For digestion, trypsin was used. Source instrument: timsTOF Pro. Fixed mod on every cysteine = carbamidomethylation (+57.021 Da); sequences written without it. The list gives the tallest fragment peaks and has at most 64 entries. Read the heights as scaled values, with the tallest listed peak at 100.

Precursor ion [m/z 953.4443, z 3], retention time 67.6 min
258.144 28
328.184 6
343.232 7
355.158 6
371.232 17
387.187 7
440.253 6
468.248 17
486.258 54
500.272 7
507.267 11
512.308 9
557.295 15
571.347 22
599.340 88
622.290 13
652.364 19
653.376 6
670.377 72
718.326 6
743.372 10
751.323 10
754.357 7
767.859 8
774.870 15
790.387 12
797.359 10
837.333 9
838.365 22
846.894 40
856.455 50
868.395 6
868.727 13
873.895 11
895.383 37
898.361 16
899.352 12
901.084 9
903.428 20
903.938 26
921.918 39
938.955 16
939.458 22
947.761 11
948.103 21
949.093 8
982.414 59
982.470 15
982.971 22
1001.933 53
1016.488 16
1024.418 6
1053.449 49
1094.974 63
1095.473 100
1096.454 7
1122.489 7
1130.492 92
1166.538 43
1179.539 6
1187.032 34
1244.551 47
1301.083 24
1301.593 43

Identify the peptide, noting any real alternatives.
- SAVLDIAWCPHNDNVIASGSEDCTVK, probability 0.99

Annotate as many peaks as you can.
1095.473 y19++ M+1, 1130.492 y20++, 599.340 b6+, 670.377 b7+, 1094.974 y19++, 982.414 y9+, 486.258 b5+, 1001.933 y18++, 856.455 b8+, 1053.449 y10+, 1244.551 y22++, 1166.538 y11+, 1301.593 y23++ M+1, 846.894 b15++, 921.918 y17++, 895.383 y8+, 1187.032 y21++, 258.144 b3+, 1301.083 y23++, 982.971 b18++ M+1, 838.365 y7+, 571.347 a6+, 939.458 b17++ M+1, 948.103 precursor-NH3+++ M+1, 903.428 b16++, 652.364 b7-H2O+, 468.248 b5-H2O+, 371.232 b4+, 938.955 b17++, 1016.488 b9+, 982.470 b18++, 622.290 y5+, 947.761 precursor-NH3+++, 797.359 b14++, 751.323 y6+, 343.232 a4+, 328.184 int. VLD